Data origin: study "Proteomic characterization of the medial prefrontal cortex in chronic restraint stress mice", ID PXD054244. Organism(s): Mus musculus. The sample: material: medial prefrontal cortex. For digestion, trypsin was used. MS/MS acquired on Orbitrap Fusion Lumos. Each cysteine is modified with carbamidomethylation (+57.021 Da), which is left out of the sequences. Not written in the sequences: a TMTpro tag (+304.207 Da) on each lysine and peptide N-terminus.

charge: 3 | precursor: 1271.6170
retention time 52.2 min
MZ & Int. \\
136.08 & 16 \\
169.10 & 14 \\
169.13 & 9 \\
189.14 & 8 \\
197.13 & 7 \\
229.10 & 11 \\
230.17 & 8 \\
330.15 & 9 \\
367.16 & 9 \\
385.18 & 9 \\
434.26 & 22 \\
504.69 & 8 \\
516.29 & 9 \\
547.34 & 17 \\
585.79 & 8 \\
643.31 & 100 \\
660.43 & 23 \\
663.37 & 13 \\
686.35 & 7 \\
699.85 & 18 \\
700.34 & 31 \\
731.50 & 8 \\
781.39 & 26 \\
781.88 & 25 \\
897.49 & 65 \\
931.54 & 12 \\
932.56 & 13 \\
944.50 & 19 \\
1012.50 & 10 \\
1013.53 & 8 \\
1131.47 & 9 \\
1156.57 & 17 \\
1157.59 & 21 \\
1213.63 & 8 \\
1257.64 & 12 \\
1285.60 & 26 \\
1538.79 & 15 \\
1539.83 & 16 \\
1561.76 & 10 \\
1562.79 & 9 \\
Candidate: RSDSYQEDIYPMTPGTEPALTPDEWLGGINR
Assignment confidence: good
Formula: C161[13C]7H255N41[15N]2O56S
Theoretical neutral mass: 3811.8324 Da
Precursor mass error: -0.8 ppm
Share of listed intensity explained: 50%
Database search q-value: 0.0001
Protein match: Coronin-2B (Coro2b, Q8BH44)
Location: 360-390
Organism: Mus musculus
Marked peaks: imm(Y) (136.08); internal PA (169.10); internal PM (229.10); internal PMT (330.15); internal PGTE (385.18); y5 (516.29); b7^2 (585.79); b8^2 (643.31); b3 (663.37); b9^2 (699.85); b10^2 (781.39); y8 (944.50); y19^2 (1012.50); y10 (1156.57); y11 (1257.64); b8 (1285.60); y14 (1538.79); b10 (1561.76)